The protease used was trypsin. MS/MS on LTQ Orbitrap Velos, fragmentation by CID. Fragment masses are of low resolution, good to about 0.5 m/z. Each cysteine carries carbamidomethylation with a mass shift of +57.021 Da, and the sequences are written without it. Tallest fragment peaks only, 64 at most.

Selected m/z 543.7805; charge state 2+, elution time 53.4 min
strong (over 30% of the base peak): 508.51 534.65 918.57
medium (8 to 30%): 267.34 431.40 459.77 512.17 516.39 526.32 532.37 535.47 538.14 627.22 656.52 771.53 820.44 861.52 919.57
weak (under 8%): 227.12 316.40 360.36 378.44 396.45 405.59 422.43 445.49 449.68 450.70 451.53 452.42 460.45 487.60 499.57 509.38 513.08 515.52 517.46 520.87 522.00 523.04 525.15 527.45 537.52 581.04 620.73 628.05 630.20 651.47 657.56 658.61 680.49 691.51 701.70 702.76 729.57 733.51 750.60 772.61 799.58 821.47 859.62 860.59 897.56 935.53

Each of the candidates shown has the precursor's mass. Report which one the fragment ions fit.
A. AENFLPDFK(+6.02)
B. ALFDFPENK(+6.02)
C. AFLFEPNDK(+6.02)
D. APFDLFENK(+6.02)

Option D. Matched b and y ions: 3 for A, 7 for B, 2 for C and 11 for D.

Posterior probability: 99%
Peaks accounted for:
267.34 y2
316.40 b3
396.45 y3
431.40 b4
459.77 y7^2+
508.51 y8^2+
516.39 a5
526.32 b5-H2O or y4-NH3
534.65 parent-H2O^2+
656.52 y5
657.56 y5 M+1
691.51 b6
771.53 y6
772.61 y6 M+1
820.44 b7
821.47 b7 M+1
918.57 y7
919.57 y7 M+1